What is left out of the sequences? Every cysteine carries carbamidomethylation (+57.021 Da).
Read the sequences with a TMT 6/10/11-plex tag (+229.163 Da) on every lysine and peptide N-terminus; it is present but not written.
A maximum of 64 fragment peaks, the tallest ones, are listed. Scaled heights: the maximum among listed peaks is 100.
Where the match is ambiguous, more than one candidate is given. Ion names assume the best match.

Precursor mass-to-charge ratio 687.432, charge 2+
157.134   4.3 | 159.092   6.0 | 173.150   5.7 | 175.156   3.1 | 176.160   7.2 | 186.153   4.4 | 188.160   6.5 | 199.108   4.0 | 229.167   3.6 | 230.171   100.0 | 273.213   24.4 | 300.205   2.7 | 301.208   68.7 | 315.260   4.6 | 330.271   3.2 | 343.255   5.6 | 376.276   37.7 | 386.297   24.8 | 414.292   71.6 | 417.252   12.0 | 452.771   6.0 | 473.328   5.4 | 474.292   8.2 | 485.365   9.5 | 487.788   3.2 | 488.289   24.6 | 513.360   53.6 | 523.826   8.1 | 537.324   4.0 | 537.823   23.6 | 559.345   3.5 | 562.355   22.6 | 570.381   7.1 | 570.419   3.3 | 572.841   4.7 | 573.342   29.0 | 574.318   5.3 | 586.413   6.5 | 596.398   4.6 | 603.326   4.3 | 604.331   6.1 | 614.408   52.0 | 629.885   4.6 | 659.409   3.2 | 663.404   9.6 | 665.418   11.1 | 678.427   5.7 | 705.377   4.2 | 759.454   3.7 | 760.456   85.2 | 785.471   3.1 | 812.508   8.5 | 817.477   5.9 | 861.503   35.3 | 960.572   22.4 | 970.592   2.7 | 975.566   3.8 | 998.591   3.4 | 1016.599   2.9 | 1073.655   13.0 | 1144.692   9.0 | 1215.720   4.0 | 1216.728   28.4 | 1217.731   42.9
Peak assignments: 159.092 immonium W | 199.108 TP internal | 230.171 cleaved tag | 273.213 a1+ | 301.208 b1+ | 376.276 y1+ | 386.297 a2+ | 414.292 b2+ | 485.365 a3+ | 513.360 b3+ | 562.355 y2+ | 586.413 a4+ | 596.398 b4-H2O+ | 614.408 b4+ | 663.404 y3+ | 678.427 prec-H2O++ | 760.456 y4+ | 812.508 b6+ | 861.503 y5+ | 960.572 y6+ | 970.592 a7+ | 998.591 b7+ | 1073.655 y7+
Sequence: AIVTPTWK - very high, 99%
Modified residues: only the fixed ones; Formula: C60[13C]8H110N12[15N]2O15; Calculated monoisotopic mass: 1372.8484 Da; Cleavages seen: 7 of 7; Order not shown by the fragments: none

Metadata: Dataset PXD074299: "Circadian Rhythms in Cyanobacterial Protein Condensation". Source organism: Synechococcus elongatus PCC 7942 = FACHB-805. Digestion of the proteins employed trypsin. Note that the data were acquired on Orbitrap Fusion Lumos with HCD fragmentation.